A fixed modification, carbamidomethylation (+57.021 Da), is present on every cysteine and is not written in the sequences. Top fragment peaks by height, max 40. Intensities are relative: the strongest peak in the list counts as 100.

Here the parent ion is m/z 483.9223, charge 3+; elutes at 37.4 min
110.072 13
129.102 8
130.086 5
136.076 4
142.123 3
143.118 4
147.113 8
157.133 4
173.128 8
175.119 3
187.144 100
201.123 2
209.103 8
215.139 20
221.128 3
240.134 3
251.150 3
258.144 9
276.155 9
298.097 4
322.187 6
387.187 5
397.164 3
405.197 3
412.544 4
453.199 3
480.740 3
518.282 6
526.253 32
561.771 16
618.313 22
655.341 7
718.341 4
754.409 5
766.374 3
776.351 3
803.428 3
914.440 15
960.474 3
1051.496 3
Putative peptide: TILAHCVHLEEK (confidence 0.99)
PTMs: only the fixed ones
Molecular formula: C63H104N18O19S
Bonds covered: 10 of 11
Observed mass: 1448.745 Da
Order not fixed by the main ion series: T1-I2
Labelled peaks:
- 147.113: y1
- 276.155: y2
- 405.197: y3
- 518.282: y4
- 655.341: y5
- 754.409: y6
- 914.440: y7
- 1051.496: y8
- 526.253: y8^2+
- 561.771: y9^2+
- 618.313: y10^2+
- 412.544: y10^3+
- 215.139: b2
- 129.102: y1-18
- 130.086: y1-17
- 258.144: y2-18
- 387.187: y3-18
- 187.144: a2
- 209.103: internal AH
- 251.150: internal HL
- 298.097: internal HC
- 322.187: internal LAH
- 397.164: internal HCV
- 110.072: immonium H

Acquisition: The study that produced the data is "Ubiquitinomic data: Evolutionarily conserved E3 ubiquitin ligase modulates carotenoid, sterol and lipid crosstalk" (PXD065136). Sample origin: Phaffia rhodozyma. Experimental condition: strain: CBS 6938; material: cells; time: 12 h culture; extract: K-ε-GG ubiquitin remnant peptide enrichment. Peptides were produced with trypsin as the protease. For these measurements the instrument was Q Exactive HF-X and fragmentation was done by HCD.